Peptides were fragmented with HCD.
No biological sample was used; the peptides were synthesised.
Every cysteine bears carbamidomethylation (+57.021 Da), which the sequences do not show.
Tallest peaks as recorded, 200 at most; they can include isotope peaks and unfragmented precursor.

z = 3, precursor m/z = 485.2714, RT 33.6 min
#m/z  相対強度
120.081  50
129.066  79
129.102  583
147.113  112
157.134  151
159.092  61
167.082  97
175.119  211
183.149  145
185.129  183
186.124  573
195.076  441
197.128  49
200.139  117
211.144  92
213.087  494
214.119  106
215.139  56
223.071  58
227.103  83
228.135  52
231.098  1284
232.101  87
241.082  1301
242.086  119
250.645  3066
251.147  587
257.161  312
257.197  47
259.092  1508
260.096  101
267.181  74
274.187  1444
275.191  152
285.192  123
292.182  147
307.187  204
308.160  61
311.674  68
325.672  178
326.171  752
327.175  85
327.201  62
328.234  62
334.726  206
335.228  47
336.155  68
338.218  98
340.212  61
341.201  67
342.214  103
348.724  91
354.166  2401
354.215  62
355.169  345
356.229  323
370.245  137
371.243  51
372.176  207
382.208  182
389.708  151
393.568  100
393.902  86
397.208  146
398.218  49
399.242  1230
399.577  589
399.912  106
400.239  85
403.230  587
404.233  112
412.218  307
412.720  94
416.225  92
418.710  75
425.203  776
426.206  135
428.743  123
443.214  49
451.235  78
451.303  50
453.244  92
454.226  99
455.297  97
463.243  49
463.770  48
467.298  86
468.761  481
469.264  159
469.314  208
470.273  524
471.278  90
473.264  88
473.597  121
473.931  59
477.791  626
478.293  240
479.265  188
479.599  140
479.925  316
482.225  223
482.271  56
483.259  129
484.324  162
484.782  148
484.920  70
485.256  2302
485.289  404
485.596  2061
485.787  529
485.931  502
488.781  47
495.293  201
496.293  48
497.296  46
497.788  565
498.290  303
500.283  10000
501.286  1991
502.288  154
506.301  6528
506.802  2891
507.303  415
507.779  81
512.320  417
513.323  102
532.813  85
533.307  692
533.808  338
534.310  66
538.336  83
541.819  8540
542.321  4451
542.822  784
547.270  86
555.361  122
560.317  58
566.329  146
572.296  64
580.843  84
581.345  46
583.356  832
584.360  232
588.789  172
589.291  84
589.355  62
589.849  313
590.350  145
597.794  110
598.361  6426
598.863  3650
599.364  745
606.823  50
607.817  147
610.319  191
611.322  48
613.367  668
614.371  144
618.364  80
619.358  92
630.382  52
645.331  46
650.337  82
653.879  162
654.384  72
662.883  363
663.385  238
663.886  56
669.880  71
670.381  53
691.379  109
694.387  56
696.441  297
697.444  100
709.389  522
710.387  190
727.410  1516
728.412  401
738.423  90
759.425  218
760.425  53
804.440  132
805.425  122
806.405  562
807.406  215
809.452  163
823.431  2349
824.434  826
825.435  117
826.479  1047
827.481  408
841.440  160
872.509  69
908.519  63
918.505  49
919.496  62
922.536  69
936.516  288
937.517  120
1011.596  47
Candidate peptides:
- EELAGKVNLPEVR, high, 99%
Mods: none
Mass error: -0.9 ppm
Matched intensity: 80%
Bond coverage: 11 of 12
Residues the ladder does not order: V7-N8
Fragment assignments:
- y1, 175.12
- y2, 274.19
- y3, 403.23
- y4, 500.28
- y4²⁺, 250.65
- y5, 613.37
- y5²⁺, 307.19
- y7, 826.48
- y8²⁺, 477.79
- y9, 1011.60
- y9²⁺, 506.30
- y10²⁺, 541.82
- y11²⁺, 598.36
- y11³⁺, 399.24
- y12²⁺, 662.88
- b2, 259.09
- b3, 372.18
- b4, 443.21
- b8, 841.44
- y2-NH3, 257.16
- y4-H2O, 482.27
- y4-NH3, 483.26
- y7-NH3, 809.45
- y9-NH3²⁺, 497.79
- y10-H2O²⁺, 532.81
- y10-NH3²⁺, 533.31
- y11-H2O²⁺, 589.36
- y11-NH3²⁺, 589.85
- y12-H2O²⁺, 653.88
- b2-H2O, 241.08
- b3-H2O, 354.17
- b4-H2O, 425.20
- b5-H2O, 482.23
- b6-H2O, 610.32
- b7-H2O, 709.39
- b8-H2O, 823.43
- b8-H2O²⁺, 412.22
- b9-H2O, 936.52
- b9-H2O²⁺, 468.76
- a2, 231.10
- parent-H2O³⁺, 479.27
- internal-AG, 129.07
- internal-LA-CO, 157.13
- internal-LP-CO, 183.15
- internal-LA, 185.13
- internal-GK, 186.12
- internal-NL-CO, 200.14
- internal-LP, 211.14
- internal-VN, 214.12
- internal-PE, 227.10
- internal-NL, 228.14
- internal-GKV, 285.19
- internal-PEV-H2O, 308.16
- internal-PEV, 326.17
- internal-VNL, 327.20
- internal-KVN, 342.21
- internal-AGKV, 356.23
- internal-LAGK, 370.25
- internal-KVNL, 455.30
- a2 iso1, 232.10
- b2-H2O iso1, 242.09
- y4²⁺ iso1, 251.15
- b2 iso1, 260.10
- y2 iso1, 275.19
- internal-PEV iso1, 327.18
- b3-H2O iso1, 355.17
- y11³⁺ iso1, 399.58
- y11³⁺ iso2, 399.91
- y3 iso1, 404.23
- b8-H2O²⁺ iso1, 412.72
- b4-H2O iso1, 426.21
- b9-H2O²⁺ iso1, 469.26
- y8²⁺ iso1, 478.29
- parent-H2O³⁺ iso1, 479.60
- y9-NH3²⁺ iso1, 498.29
- y4 iso1, 501.29
- y4 iso2, 502.29
- y9²⁺ iso1, 506.80
- y9²⁺ iso2, 507.30
- y10-NH3²⁺ iso1, 533.81
- y10-NH3²⁺ iso2, 534.31
- y10²⁺ iso1, 542.32
- y10²⁺ iso2, 542.82
- y11-NH3²⁺ iso1, 590.35
- y11²⁺ iso1, 598.86
- y11²⁺ iso2, 599.36
- b6-H2O iso1, 611.32
- y5 iso1, 614.37
- y12-H2O²⁺ iso1, 654.38
- y12²⁺ iso1, 663.39
- y12²⁺ iso2, 663.89
- b7-H2O iso1, 710.39
- b8-H2O iso1, 824.43
- b8-H2O iso2, 825.44
- y7 iso1, 827.48
- b9-H2O iso1, 937.52